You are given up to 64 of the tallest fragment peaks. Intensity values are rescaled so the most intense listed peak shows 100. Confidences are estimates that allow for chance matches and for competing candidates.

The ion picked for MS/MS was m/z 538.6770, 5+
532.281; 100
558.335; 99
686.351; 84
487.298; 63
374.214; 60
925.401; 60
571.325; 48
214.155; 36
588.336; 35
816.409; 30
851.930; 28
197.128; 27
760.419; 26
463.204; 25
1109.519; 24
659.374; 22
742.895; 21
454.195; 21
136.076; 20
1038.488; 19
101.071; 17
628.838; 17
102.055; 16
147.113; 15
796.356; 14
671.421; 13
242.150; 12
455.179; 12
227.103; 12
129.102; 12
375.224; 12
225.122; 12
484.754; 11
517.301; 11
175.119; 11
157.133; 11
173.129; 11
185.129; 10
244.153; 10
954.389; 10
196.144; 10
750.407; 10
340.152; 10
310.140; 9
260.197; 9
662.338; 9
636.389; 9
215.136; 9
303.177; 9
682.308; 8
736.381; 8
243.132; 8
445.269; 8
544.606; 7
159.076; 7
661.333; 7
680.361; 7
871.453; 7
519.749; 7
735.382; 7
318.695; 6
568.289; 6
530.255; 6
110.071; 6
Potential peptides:
1. KVHALSIGENSVHGSDAPETAAQEIK isolated at M+1 90%
Modifications: none; Formula: C114H186N34O41; Monoisotopic mass: 2687.3515 Da; Matched intensity: 21%; Bond coverage: 9 of 25; Residues the ladder does not order: K1-S6, I7-D16, P18-E19, Q23-E24
What each peak is: 101.071 [immonium Q], 102.055 [immonium E], 110.071 [immonium H], 129.102 [y1-H2O], 147.113 [y1], 260.197 [y2], 318.695 [b6²⁺], 484.754 [y9-H2O²⁺], 517.301 [y4], 544.606 [b16³⁺], 568.289 [b17³⁺], 588.336 [y5], 636.389 [b6], 659.374 [y6], 760.419 [y7], 816.409 [b16²⁺], 851.930 [b17²⁺], 871.453 [y8-H2O]
Probable co-eluting peptide: QLDDARNELAIAQR/3 at m/z 538.28, with 175.119 [y1], 242.150 [b2], 303.177 [y2], 374.214 [y3], 487.298 [y4], 558.335 [y5], 671.421 [y6]

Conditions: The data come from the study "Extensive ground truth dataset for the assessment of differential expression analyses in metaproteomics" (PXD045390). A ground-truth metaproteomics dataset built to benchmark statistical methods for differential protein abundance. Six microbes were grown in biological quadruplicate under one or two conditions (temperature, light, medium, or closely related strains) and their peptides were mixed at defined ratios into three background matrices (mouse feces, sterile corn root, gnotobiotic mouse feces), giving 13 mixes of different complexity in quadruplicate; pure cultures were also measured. FASP (pure cultures, matrix 1) or S-Trap (matrices 2, 3) lysis and tryptic digestion, C18 desalting; peptides mixed at defined ratios; 1 µg on 75 cm C18 nanoLC, 140 min gradient, Orbitrap Exploris 480 DDA top15. The peptides result from digestion with trypsin. Note that the data were acquired on Orbitrap Exploris 480 with HCD fragmentation.